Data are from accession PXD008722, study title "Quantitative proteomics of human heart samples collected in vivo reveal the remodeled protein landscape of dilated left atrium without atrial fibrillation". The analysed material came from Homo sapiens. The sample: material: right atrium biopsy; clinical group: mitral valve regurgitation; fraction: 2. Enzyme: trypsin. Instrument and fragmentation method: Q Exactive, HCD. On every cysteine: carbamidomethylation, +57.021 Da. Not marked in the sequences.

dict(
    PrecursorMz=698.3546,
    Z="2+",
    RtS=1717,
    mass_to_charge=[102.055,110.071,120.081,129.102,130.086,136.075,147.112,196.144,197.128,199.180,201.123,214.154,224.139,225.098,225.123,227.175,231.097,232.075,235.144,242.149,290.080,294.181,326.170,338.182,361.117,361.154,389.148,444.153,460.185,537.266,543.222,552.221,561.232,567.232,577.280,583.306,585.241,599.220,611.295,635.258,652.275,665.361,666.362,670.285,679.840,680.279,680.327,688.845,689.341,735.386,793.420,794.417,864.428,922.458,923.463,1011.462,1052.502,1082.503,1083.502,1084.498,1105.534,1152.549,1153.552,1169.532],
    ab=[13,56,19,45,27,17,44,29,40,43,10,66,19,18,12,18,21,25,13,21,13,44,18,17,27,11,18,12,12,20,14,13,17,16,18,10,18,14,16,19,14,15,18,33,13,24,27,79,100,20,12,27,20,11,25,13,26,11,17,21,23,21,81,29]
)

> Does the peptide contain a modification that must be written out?
Yes, it is modified: oxidation on M5.

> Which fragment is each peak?
147.11: y1 +K
735.39: y7
864.43: y8 +E
1011.46: y9 +M(ox)
1082.50: y10 +A
1169.53: y11 +S
227.18: b2 +LL
129.10: y1-H2O
130.09: y1-NH3
1105.53: y11-CH4SO
199.18: a2
689.34: parent-H2O(2+)
102.06: imm E

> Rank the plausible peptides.
LLSAM(ox)ESTASLEK, very strong